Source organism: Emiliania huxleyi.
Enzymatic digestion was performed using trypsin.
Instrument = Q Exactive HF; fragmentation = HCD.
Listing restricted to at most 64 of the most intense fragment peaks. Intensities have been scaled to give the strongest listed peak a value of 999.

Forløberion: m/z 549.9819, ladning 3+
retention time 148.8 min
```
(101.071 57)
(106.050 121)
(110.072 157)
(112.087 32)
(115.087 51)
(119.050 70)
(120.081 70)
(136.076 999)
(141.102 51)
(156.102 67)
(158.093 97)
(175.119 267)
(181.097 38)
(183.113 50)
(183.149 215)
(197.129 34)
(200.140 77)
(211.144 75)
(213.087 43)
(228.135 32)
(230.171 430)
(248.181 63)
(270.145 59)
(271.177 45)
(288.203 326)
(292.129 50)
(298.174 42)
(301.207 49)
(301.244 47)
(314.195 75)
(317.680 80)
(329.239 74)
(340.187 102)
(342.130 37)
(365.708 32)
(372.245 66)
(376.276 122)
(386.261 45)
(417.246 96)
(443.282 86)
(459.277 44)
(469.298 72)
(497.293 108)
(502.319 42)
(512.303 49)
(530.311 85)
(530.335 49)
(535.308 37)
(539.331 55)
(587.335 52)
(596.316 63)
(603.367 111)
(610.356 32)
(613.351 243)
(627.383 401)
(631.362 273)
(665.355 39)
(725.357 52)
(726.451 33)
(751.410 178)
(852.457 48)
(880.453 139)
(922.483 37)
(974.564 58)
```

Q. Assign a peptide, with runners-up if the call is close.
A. [TMT6plex]-VGGSTYQVPIEIR
Assignment confidence: 99%

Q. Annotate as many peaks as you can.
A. 175.12 y1; 288.20 y2; 417.25 y3; 530.34 y4; 627.38 y5; 314.20 y5++; 726.45 y6; 329.24 b1; 386.26 b2; 443.28 b3; 530.31 b4; 631.36 b5; 922.48 b7; 158.09 y1-NH3; 271.18 y2-NH3; 610.36 y5-NH3; 512.30 b4-H2O; 613.35 b5-H2O; 301.24 a1; 502.32 a4; 603.37 a5; 183.15 int PI-CO; 197.13 int VP; 200.14 int QV-CO; 211.14 int PI; 228.14 int QV; 292.13 int YQ; 340.19 int PIE; 101.07 imm Q; 112.09 imm R-NH3; 136.08 imm Y; 230.17 whole tag

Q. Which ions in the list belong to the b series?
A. b1, b2, b3, b4, b5 and b7.

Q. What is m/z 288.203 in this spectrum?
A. That peak, m/z 288.203, is y2: the last 2 residues (IR), charge 1+.